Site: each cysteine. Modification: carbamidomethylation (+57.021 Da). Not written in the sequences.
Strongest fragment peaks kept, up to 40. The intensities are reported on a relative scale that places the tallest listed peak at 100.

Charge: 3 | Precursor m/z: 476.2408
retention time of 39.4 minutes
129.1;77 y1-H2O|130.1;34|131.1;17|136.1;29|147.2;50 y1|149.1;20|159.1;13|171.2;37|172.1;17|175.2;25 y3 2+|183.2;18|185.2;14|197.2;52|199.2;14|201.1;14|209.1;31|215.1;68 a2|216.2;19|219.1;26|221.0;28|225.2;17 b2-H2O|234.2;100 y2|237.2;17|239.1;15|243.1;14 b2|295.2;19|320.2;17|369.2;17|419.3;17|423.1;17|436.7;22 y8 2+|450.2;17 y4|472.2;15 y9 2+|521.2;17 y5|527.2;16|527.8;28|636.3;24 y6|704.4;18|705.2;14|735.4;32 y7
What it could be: {"ELIQAHVDATDSK": "high"}
Mods: none
Chemical formula: C60H99N17O23
Calculated monoisotopic mass: 1425.7100 Da
Error: -6.6 ppm
Species: Prymnesium parvum
Precursor neutral mass: 1425.701 Da
Residues the ladder does not order: E1-L2, I3-Q4

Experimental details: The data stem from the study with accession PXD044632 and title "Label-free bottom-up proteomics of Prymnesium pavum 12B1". This sample is of Prymnesium parvum origin. Sample details: strain: 12B1; material: lyophilized cell pellet; extract: tryptic peptides (urea/SDS lysate). Digestion enzyme: trypsin. The peptide ions were fragmented by HCD; the mass spectrometer was Orbitrap Fusion. Fragment tolerance: 0.5 m/z.